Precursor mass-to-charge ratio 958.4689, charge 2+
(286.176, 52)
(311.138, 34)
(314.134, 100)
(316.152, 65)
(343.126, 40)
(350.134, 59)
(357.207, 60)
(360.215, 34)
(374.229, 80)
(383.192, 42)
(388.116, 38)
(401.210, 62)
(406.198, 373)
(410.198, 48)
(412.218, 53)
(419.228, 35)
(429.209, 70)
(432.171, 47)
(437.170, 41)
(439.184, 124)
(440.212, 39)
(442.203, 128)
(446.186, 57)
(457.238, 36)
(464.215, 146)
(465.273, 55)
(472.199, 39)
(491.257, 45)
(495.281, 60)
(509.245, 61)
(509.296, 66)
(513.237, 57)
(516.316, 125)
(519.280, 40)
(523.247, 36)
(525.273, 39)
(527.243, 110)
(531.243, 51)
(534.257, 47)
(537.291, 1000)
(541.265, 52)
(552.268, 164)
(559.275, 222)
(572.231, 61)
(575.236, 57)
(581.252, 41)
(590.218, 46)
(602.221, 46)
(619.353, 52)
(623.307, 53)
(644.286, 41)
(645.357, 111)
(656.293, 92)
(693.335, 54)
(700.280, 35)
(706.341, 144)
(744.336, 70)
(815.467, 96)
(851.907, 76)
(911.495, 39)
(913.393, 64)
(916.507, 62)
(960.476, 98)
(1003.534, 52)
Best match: GGVPTDEEQSTGLEREVL, 99%
Chemical formula: C79H130N22O33
Calculated mass: 1914.9171 Da
Mass error: +3.2 ppm
Intensity explained: 18%
Protein match: Cytochrome c oxidase subunit 5B, mitochondrial (Cadr_000029869, A0A5N4CDV7)
Fragment ions:
516.32,y4
645.36,y5
527.24,b6
815.47,y7
656.29,b7
851.91,y15++
744.34,y13-NH3++
913.39,b9
916.51,y8
509.25,b6-H2O
412.22,b5
1003.53,y9
360.22,y3

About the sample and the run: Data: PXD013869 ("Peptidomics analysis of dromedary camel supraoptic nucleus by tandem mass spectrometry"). Species sampled: Camelus dromedarius. Recorded for this sample: run type: fraction series; material: supraoptic nucleus; setting: winter; extract: aqueous 2,5-dihydroxybenzoic acid extract, C18 HPLC fraction. Data were acquired on peptides that had not been treated with a protease. MS/MS acquired on impact HD.